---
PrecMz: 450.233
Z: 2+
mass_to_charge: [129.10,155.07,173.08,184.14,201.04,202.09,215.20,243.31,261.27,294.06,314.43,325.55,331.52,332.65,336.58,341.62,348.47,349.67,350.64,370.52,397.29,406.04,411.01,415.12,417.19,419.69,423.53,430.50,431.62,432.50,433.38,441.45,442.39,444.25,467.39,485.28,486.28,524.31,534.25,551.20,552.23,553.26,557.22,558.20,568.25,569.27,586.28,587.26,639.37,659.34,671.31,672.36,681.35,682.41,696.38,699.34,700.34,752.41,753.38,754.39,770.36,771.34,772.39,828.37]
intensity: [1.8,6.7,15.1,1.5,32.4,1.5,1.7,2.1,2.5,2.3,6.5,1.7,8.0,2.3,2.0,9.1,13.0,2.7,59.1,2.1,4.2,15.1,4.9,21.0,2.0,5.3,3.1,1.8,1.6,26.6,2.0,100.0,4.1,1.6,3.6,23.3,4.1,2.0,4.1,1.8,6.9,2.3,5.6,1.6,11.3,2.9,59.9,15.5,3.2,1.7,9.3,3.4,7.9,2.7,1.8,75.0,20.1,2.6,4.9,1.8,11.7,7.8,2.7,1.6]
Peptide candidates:
#1 AELTHSGGK, probability 0.99
Monoisotopic mass: 898.4508 Da; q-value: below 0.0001; Neutral mass: 898.451 Da; Stretches of unproven order: A1-E2
Annotation:
ion	m/z
a2	173.08
b2	201.04
y3	261.27
y7(2+)	350.64
b4-H2O	397.29
b4	415.12
precursor-H2O(2+)	441.45
y5	485.28
y5 iso1	486.28
b5-H2O	534.25
b5	552.23
b5 iso1	553.26
y6-H2O	568.25
y6	586.28
y6 iso1	587.26
b6	639.37
y7-H2O	681.35
y7	699.34
y7 iso1	700.34
b8	753.38
b8 iso1	754.39

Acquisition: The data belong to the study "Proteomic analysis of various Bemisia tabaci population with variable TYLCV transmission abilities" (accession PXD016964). Taxon: Bemisia tabaci. The digestion used trypsin. Acquired on LTQ Orbitrap Velos. Fragment tolerance: 0.5 m/z.